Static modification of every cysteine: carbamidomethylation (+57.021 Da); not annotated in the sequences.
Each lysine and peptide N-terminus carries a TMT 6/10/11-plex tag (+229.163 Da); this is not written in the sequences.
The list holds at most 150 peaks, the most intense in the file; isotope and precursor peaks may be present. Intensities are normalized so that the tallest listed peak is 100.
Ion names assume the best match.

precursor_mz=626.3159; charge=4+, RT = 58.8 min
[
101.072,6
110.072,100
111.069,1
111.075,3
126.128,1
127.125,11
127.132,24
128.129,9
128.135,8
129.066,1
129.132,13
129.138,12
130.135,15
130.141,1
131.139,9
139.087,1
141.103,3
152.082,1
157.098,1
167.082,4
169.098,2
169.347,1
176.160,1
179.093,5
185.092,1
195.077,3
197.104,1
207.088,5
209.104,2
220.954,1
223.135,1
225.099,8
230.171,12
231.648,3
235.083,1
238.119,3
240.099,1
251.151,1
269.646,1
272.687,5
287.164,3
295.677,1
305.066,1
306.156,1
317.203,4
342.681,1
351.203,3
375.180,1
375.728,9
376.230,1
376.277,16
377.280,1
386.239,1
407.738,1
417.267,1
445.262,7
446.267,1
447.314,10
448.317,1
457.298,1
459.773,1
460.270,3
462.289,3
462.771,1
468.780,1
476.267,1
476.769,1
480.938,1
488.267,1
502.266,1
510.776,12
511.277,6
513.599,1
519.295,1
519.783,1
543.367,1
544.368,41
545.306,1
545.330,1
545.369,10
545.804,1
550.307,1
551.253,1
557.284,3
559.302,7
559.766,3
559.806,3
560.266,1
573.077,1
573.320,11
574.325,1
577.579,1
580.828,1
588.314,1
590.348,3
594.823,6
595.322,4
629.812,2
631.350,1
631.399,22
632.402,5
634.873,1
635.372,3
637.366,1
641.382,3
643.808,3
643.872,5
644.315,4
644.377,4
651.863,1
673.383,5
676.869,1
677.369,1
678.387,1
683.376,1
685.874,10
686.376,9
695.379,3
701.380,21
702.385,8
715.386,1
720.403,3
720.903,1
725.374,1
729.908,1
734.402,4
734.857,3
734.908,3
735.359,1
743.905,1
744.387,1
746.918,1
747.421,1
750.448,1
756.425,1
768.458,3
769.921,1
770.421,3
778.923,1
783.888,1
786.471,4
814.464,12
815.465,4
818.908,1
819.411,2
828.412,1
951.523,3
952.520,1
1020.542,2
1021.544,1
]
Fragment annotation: 110.072 immonium H; 544.368 y3; 127.132 tag reporter; 631.399 y4; 701.380 b4; 376.277 y1; 130.135 tag reporter; 129.132 tag reporter; 814.464 b5; 129.138 tag reporter; 230.171 intact tag; 510.776 b7-H3PO4^2; 127.125 tag reporter; 573.320 b3; 545.369 y3 13C; 447.314 y2; 375.728 y5-H2O^2; 128.129 tag reporter; 131.139 tag reporter; 225.099 int HS; 128.135 tag reporter; 702.385 b4 13C; 445.262 b2; 559.302 b8-H3PO4^2; 511.277 b7-H3PO4^2 13C; 594.823 b9-H3PO4^2; 101.072 immonium Q; 632.402 y4 13C; 207.088 int HS-H2O; 673.383 a4; 272.687 y3^2; 643.872 y11-H3PO4^2; 644.315 b9^2 13C; 786.471 a5; 595.322 b9-H3PO4^2 13C; 167.082 int SP-H2O; 815.465 b5 13C; 644.377 y11-H3PO4^2 13C; 317.203 b1; 768.458 y5; 111.075 immonium H 13C; 643.808 b9^2; 559.766 b7^2; 951.523 b6; 559.806 b8-H3PO4^2 13C; 734.857 b11-H3PO4^2; 141.103 int PA-CO; 209.104 int AH; 169.098 int PA; 1020.542 b7-H3PO4; 819.411 b13-H3PO4^2 13C; 735.359 b11-H3PO4^2 13C; 818.908 b13-H3PO4^2; 560.266 b7^2 13C; 197.104 int HS-CO; 157.098 int SP-CO; 952.520 b6 13C; 130.141 tag reporter; 376.230 y5-H2O^2 13C; 1021.544 b7-H3PO4 13C; 545.330 a3; 305.066 int HS(ph); 306.156 int PAH; 185.092 int SP; 448.317 y2 13C; 476.267 b6^2; 417.267 a2; 251.151 int LH; 574.325 b3 13C; 377.280 y1 13C; 683.376 b4-H2O; 551.253 b7-NH3^2; 459.773 y7-H2O^2; 750.448 y5-H2O; 468.780 y7^2; 446.267 b2 13C; 126.128 tag reporter
Putative IDs: {"SQQQLHS(ph)PALS(ph)PAHSPAK": "very strong, 99%"}
PTMs: phosphorylation on S7 and phosphorylation on S11 | Theoretical neutral mass: 2501.2235 Da | Precursor error: +4.4 ppm | Matched intensity: 81% | Bond coverage: 14 of 17 | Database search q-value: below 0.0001 | Protein match: Protein bassoon (Bsn, O88737) | Location: 235-252

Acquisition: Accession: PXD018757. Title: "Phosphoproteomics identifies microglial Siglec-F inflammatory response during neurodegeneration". Organism of origin: Mus musculus. The sample: method: TMT labelled, phosphopeptide enrichment, LC-MS/MS. Digest: trypsin. The method of fragmentation was HCD.